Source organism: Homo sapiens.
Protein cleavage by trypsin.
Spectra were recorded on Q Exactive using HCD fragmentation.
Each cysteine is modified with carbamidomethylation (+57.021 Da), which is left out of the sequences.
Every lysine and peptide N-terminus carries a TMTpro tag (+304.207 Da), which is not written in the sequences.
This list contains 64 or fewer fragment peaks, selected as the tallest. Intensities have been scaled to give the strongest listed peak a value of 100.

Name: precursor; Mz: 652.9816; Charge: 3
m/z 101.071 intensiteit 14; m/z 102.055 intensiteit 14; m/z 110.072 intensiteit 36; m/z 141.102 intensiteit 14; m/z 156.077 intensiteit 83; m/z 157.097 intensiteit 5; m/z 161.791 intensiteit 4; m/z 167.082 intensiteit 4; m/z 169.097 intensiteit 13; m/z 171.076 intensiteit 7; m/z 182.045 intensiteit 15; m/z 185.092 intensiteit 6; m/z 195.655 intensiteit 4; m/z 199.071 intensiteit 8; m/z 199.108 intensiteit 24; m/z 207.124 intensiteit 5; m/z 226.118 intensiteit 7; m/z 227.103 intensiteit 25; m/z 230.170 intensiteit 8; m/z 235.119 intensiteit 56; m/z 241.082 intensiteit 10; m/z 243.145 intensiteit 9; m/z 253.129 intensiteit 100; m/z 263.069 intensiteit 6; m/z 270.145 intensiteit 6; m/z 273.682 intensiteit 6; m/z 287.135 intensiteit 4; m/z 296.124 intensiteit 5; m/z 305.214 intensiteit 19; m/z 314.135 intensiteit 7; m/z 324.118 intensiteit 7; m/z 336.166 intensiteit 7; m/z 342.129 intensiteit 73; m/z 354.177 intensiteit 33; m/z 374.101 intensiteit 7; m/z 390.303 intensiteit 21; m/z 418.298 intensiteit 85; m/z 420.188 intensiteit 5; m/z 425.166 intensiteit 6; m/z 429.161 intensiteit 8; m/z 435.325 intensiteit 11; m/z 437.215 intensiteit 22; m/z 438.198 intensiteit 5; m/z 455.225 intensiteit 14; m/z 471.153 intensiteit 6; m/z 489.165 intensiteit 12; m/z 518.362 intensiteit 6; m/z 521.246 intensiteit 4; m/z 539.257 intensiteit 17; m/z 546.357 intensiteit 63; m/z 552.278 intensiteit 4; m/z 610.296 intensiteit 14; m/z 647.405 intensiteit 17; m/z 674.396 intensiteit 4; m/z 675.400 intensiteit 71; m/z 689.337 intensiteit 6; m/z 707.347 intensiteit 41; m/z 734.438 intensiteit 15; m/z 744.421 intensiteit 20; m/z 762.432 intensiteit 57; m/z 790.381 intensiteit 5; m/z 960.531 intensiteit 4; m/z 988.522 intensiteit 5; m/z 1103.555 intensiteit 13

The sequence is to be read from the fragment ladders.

A neutral mass of 1955.923 Da follows from the precursor at m/z 652.9816 with charge 3+.

Stepping through the y ions from the C-terminus, beginning from water plus a proton (19.018):
y1 156.077: +137.059 = H
y2 253.129: +97.052 = P
y3 354.177: +101.048 = T
y5 539.257: +185.080 = maybe A + N, or G + Q; order not shown
y6 610.296: +71.039 = A
y7 707.347: +97.051 = P
MH+ - last y ion: 1249.58 = an unresolved gap

b ladder, starting at 1.007 for a proton, read from the N-terminus:
b1 418.298: +417.291 = L/I with the terminal +304.21
b2 546.357: +128.059 = Q
b3 675.400: +129.043 = E
b4 762.432: +87.032 = S
b6 988.522: +226.090 = maybe E + P; order not shown
b7 1103.555: +115.033 = D

Across the two ladders, b 1103.555 to the complement of y 707.347: 147.04 = M(+15.99)

The steps fix LQES(226.090 Da)DM[Oxidation]PA(185.080 Da)TPH, where a mass stands for residues that they leave open. Leu and Ile weigh the same, so both are written L.

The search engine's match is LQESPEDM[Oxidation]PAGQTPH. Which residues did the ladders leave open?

Gap 226.090 -> PE (226.095)
Gap 185.080 -> GQ (185.080)
Whole peptide: calculated 1955.922 Da, measured 1955.923.

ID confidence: secure
Ions assigned: 101.071: Imm-Q | 102.055: Imm-E | 110.072: Imm-H | 141.102: PA-CO internal | 156.077: y1 | 157.097: SP-CO internal | 167.082: SP-H2O internal | 169.097: PA internal | 185.092: SP internal | 199.108: TP internal | 226.118: PAG internal | 227.103: PE internal | 235.119: y2-H2O | 253.129: y2 | 263.069: DM[Oxidation] internal | 287.135: GQT internal | 296.124: ESP-H2O internal | 305.214: whole tag | 314.135: ESP internal | 324.118: PED-H2O internal | 336.166: y3-H2O | 342.129: PED internal | 354.177: y3 | 390.303: a1 | 418.298: b1 | 429.161: SPED internal | 455.225: PAGQT internal | 489.165: PEDM[Oxidation] internal | 518.362: a2 | 521.246: y5-H2O | 539.257: y5 | 546.357: b2 | 552.278: PAGQTP internal | 610.296: y6 | 647.405: a3 | 675.400: b3 | 689.337: y7-H2O | 707.347: y7 | 734.438: a4 | 744.421: b4-H2O | 762.432: b4 | 790.381: y8-CH4SO | 960.531: a6 | 988.522: b6 | 1103.555: b7